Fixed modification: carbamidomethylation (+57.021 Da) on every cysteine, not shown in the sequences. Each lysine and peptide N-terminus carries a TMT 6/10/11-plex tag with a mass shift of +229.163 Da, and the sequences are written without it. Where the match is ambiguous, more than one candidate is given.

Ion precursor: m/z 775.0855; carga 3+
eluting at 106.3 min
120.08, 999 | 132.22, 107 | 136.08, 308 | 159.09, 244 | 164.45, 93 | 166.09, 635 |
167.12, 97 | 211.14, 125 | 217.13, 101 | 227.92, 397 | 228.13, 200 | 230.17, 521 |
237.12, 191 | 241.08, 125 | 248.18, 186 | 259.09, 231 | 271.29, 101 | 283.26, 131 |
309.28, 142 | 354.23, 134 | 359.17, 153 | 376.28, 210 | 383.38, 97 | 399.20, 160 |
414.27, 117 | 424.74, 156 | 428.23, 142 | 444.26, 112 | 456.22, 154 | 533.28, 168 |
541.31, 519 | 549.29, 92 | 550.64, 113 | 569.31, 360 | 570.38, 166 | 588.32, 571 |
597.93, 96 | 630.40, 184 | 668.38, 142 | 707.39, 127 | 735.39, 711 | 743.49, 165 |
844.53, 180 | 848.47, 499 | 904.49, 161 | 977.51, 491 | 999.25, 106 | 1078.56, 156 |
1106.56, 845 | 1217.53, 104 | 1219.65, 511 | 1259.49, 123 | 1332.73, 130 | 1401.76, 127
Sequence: TQEFIEELLSPPFGGLVAF
How sure: confident
Not ruled out: nothing close
Molecular formula: C108[13C]4H168N21[15N]O31; Bond coverage: 10 of 18; Taxon: Homo sapiens; Observed mass: 2322.235 Da; Specificity: one end was not made by the enzyme
Peak labels: 120.08 (imm F) | 1106.56 (b7) | 735.39 (b4) | 166.09 (y1) | 588.32 (b3) | 230.17 (tag ion) | 1219.65 (b8) | 848.47 (b5) | 977.51 (b6) | 569.31 (internal PPFGGL) | 259.09 (internal EE) | 228.13 (internal GGL) | 237.12 (y2) | 904.49 (y9) | 399.20 (internal PPFG) | 1078.56 (a7) | 456.22 (internal PPFGG) | 359.17 (internal PFGG) | 1332.73 (b9) | 1401.76 (b10-H2O) | 707.39 (a4) | 241.08 (internal EE-H2O)

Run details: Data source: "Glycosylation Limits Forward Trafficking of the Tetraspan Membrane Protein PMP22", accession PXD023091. The sample was taken from Homo sapiens. The study asks how N-glycosylation and ER quality control factors limit plasma membrane trafficking of PMP22 and its Charcot-Marie-Tooth disease variants. Myc-tagged wild type, glycosylation-deficient N41Q and unstable L16P PMP22 were expressed in HEK293 cells and co-immunoprecipitated with anti-myc beads; interacting proteins were quantified by TMT 6-plex against mock (untagged) controls. Recorded for this sample: strain: HEK293; material: cell lysate; treatment: anti-myc co-immunoprecipitation (PMP22 bait); extract: anti-myc immunoprecipitate; method: TMT 6-plex, MudPIT LC-MS/MS. Digested with trypsin. Precursors were fragmented using HCD.